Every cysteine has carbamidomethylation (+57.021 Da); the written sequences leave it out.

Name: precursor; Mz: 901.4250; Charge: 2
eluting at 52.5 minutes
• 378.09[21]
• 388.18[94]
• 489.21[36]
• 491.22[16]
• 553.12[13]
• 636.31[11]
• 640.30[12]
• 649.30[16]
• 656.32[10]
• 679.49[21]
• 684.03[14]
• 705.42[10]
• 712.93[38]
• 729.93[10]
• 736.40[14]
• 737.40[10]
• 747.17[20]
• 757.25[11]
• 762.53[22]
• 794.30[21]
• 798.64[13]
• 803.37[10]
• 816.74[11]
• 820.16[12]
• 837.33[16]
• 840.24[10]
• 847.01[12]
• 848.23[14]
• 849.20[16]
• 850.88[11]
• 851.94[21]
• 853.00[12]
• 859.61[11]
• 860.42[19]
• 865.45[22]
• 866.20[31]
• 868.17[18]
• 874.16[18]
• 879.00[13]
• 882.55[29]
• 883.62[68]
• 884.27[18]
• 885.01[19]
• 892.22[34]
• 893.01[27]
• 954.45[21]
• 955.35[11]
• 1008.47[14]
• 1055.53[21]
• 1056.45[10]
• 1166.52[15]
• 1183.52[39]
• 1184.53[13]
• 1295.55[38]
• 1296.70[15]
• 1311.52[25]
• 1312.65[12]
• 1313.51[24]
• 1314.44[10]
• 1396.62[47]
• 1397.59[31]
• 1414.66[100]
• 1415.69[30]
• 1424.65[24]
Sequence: DYVLQQTCGTFTPGSK
P(correct): 99%
Modifications: only the fixed ones | Elemental formula: C78H120N20O27S | Mass error: +0.1 ppm | Precursor neutral mass: 1800.835 Da | Order not shown by the fragments: D1-Y2, G9-T10, P13-K16
Assigned peaks: 378.09 (b3), 388.18 (y4), 489.21 (y5), 491.22 (b4), 636.31 (y6), 656.32 (y12^2+), 712.93 (y13^2+), 762.53 (y14^2+), 794.30 (y8), 848.23 (b7), 892.22 (parent-H2O^2+), 954.45 (y9), 955.35 (y9 M+1), 1008.47 (b8), 1055.53 (y10), 1056.45 (y10 M+1), 1166.52 (b10), 1183.52 (y11), 1184.53 (y11 M+1), 1295.55 (b11-H2O), 1296.70 (b11-H2O M+1), 1311.52 (y12), 1312.65 (y12 M+1), 1313.51 (b11), 1314.44 (b11 M+1), 1396.62 (b12-H2O), 1397.59 (b12-H2O M+1), 1414.66 (b12), 1415.69 (b12 M+1), 1424.65 (y13)

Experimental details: The peptides result from digestion with trypsin. MS2 fragmentation method: CID. MS2 resolution: low (0.5 m/z tolerance).